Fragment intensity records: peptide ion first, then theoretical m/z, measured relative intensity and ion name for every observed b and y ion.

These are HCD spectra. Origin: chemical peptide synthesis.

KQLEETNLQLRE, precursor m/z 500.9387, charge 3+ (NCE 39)
148.060 10 y1
209.126 1 y3 2+
257.161 11 b2
304.162 24 y2
365.193 2 b6 2+
370.245 22 b3
417.246 100 y3
499.287 19 b4
545.304 95 y4
628.330 17 b5
658.388 35 y5
729.378 8 b6
772.431 14 y6
843.421 11 b7
873.479 3 y7
956.505 2 b8

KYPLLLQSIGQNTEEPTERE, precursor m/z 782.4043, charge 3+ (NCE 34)
148.060 18 y1
195.113 3 b3 2+
292.166 11 b2
304.162 12 y2
316.156 17 y5 2+
433.204 5 y3
534.252 12 y4
615.386 14 b5
631.305 100 y5
728.471 15 b6
760.347 42 y6
856.529 5 b7
889.390 28 y7
943.561 12 b8
990.437 21 y8
1056.645 4 b9
1104.480 14 y9
1289.560 11 y11

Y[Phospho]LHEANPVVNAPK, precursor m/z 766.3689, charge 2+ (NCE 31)
147.113 12 y1
244.166 91 y2
315.203 22 y3
404.655 2 b6 2+
429.246 28 y4
453.181 18 b7 2+
494.180 51 b3
502.716 16 b8 2+
528.314 16 y5
552.250 8 b9 2+
588.312 100 y11 2+
609.271 2 b10 2+
623.223 32 b4
694.260 25 b5
724.435 36 y7
808.303 71 b6
838.478 19 y8
905.355 3 b7
909.515 44 y9
1004.424 26 b8
1038.558 37 y10
1103.492 17 b9
1175.617 6 y11
1217.535 16 b10
1288.572 40 b11

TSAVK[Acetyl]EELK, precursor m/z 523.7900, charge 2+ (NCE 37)
147.113 32 y1
189.087 33 b2
260.124 19 b3
260.197 26 y2
344.697 4 y5 2+
389.239 16 y3
394.232 14 y6 2+
518.282 36 y4
688.388 100 y5
787.456 62 y6
858.493 67 y7
945.525 25 y8

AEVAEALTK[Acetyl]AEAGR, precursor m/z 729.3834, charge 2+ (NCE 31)
175.119 6 y1
201.087 78 b2
232.140 13 y2
300.155 53 b3
303.178 20 y3
371.193 23 b4
387.709 3 y7 2+
432.220 20 y4
500.235 10 b5
503.257 36 y5
571.272 9 b6
673.363 37 y6
684.356 4 b7
774.410 100 y7
785.404 1 b8
887.495 78 y8
958.532 82 y9
1087.574 61 y10
1158.611 70 y11
1257.680 14 y12

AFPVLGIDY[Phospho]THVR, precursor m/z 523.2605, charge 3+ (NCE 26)
175.119 4 y1
219.113 20 b2
274.187 4 y2
378.165 4 y5 2+
411.246 4 y3
435.679 7 y6 2+
492.221 9 y7 2+
512.294 4 y4
520.732 36 y8 2+
577.274 98 y9 2+
626.808 16 y10 2+
675.334 100 y11 2+
755.324 7 y5
870.351 27 y6
983.435 4 y7
1040.456 22 y8
1153.540 16 y9

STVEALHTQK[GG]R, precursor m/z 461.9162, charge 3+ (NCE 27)
175.119 2 y1
189.087 17 b2
392.215 13 y5 2+
417.257 2 y2
448.757 4 y6 2+
484.275 20 y7 2+
545.315 5 y3
548.797 54 y8 2+
598.331 100 y9 2+
646.363 14 y4
648.855 9 y10 2+
783.422 9 y5
967.543 2 y7

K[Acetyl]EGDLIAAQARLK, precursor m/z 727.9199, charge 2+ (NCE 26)
147.113 3 y1
260.197 7 y2
300.155 31 b2
357.177 5 b3
416.298 7 y3
472.204 38 b4
487.335 16 y4
578.346 29 y11 2+
585.288 20 b5
598.325 12 b11 2+
615.394 23 y5
642.867 11 y12 2+
654.867 13 b12 2+
686.431 41 y6
698.372 19 b6
757.468 100 y7
769.409 10 b7
840.446 4 b8
870.552 51 y8
983.636 38 y9
1098.663 11 y10
1155.684 61 y11
1195.643 8 b11
1284.727 10 y12
1308.727 4 b12

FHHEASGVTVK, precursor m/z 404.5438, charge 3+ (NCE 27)
147.113 100 y1
211.600 8 b3 2+
246.181 36 y2
276.122 70 b4 2+
285.135 30 b2
295.679 10 y6 2+
311.640 77 b5 2+
347.229 95 y3
355.156 23 b6 2+
383.667 31 b7 2+
422.194 65 b3
433.201 29 b8 2+
446.297 19 y4
464.248 27 y9 2+
483.725 17 b9 2+
503.319 56 y5
532.778 66 y10 2+
551.236 38 b4
590.351 85 y6
622.273 25 b5
661.388 23 y7
709.305 5 b6
766.327 38 b7
790.430 13 y8
865.395 21 b8
966.443 9 b9